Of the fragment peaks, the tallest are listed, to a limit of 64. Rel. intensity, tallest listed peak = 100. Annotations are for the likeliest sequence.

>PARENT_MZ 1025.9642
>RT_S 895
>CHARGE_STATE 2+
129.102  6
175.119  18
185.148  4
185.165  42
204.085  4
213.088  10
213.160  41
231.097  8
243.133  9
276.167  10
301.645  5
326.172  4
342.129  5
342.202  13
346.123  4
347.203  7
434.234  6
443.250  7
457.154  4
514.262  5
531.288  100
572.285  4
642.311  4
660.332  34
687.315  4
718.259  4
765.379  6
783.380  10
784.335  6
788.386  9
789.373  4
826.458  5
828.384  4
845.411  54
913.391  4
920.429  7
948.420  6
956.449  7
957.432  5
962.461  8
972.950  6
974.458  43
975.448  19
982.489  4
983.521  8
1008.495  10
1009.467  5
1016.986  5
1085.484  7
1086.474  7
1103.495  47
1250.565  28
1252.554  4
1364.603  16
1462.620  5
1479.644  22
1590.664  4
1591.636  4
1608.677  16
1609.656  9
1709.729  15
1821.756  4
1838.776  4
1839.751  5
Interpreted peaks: 175.119 is y1 +R | 276.167 is y2 +T | 347.203 is y3 +A | 434.234 is y4 +S | 531.288 is y5 +P | 660.332 is y6 +E | 788.386 is y7 +Q | 845.411 is y8 +G | 974.458 is y9 +E | 1103.495 is y10 +E | 1250.565 is y11 +F | 1364.603 is y12 +N | 1479.644 is y13 +N(deam) | 1608.677 is y14 +E | 1709.729 is y15 +T | 1838.776 is y16 +E | 213.160 is b2 +VL | 342.202 is b3 +E | 443.250 is b4 +T | 572.285 is b5 +E | 687.315 is b6 +N(deam) | 948.420 is b8 +NF | 514.262 is y5-NH3 | 642.311 is y6-H2O | 828.384 is y8-NH3 | 956.449 is y9-H2O | 957.432 is y9-NH3 | 1085.484 is y10-H2O | 1086.474 is y10-NH3 | 1462.620 is y13-NH3 | 1590.664 is y14-H2O | 1591.636 is y14-NH3 | 1821.756 is y16-NH3 | 784.335 is b7-NH3 | 185.165 is a2 | 213.088 is int ET-H2O | 231.097 is int ET | 243.133 is int LE | 346.123 is int TEN(deam)
Call: VLETEN(deam)NFEEGQEPSATR
ID confidence: firm
PTMs: deamidation on N6
Formula: C85H131N23O36
Error: +0.6 ppm
Bonds covered: 16 of 17
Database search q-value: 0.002
Stretches of unproven order: V1-L2

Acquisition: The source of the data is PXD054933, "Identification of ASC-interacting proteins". The sample comes from Mus musculus. The sample: material: bone marrow-derived macrophages; genotype: Asc knockout; treatment: LPS plus ATP; dose: LPS 500 ng/mL, ATP 5 mM; extract: anti-ASC immunoprecipitation. The peptides result from digestion with trypsin. Recorded with HCD fragmentation (instrument: Q Exactive HF).